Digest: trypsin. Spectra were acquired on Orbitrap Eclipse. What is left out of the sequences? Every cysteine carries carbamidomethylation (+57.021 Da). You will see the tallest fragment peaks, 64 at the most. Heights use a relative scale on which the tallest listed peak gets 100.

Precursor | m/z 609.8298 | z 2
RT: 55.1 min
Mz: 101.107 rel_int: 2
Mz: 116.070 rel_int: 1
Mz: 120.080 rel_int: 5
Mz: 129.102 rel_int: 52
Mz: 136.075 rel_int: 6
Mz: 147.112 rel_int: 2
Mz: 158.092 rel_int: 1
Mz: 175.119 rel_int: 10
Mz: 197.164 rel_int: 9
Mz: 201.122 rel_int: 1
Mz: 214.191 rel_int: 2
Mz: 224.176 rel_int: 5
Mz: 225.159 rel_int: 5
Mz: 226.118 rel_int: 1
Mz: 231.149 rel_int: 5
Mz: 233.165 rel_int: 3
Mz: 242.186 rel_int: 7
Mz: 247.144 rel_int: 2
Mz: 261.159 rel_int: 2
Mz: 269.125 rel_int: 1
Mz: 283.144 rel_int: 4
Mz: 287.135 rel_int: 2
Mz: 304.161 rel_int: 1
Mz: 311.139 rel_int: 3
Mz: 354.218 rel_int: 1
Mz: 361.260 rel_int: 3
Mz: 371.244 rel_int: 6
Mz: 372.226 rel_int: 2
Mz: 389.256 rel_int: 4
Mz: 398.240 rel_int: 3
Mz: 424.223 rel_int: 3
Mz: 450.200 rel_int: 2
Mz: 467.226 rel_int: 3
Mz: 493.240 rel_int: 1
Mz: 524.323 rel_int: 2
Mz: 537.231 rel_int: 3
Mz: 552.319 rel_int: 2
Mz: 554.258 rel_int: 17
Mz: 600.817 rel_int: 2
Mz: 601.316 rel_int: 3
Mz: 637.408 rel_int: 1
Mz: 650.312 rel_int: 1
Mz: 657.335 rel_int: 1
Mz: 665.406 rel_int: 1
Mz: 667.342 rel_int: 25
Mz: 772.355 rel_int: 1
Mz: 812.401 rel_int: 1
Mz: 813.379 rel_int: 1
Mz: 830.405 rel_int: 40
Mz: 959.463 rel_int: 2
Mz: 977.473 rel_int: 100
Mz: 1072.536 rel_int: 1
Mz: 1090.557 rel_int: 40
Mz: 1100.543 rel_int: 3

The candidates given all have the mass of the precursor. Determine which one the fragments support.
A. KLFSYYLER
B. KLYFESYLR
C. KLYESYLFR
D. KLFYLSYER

Select D (KLFYLSYER). Matched b and y ions: 7 for A, 6 for B, 4 for C and 12 for D.

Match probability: 99%
Peak labels: 977.473 [y7], 1090.557 [y8], 830.405 [y6], 667.342 [y5], 554.258 [y4], 175.119 [y1], 242.186 [b2], 136.075 [imm Y], 371.244 [b3-H2O], 224.176 [b2-H2O], 120.080 [imm F], 225.159 [b2-NH3], 283.144 [internal FY-CO], 389.256 [b3], 601.316 [prec-NH3++], 467.226 [y3], 233.165 [internal LF-CO], 311.139 [internal FY], 537.231 [y4-NH3], 361.260 [a3], 424.223 [internal LFY], 214.191 [a2], 552.319 [b4], 261.159 [internal LF], 287.135 [y2-NH3], 450.200 [y3-NH3], 524.323 [a4], 372.226 [b3-NH3], 959.463 [y7-H2O], 101.107 [a1], 650.312 [y5-NH3], 665.406 [b5], 637.408 [a5], 304.161 [y2], 813.379 [y6-NH3], 158.092 [y1-NH3], 812.401 [y6-H2O], 201.122 [internal LS]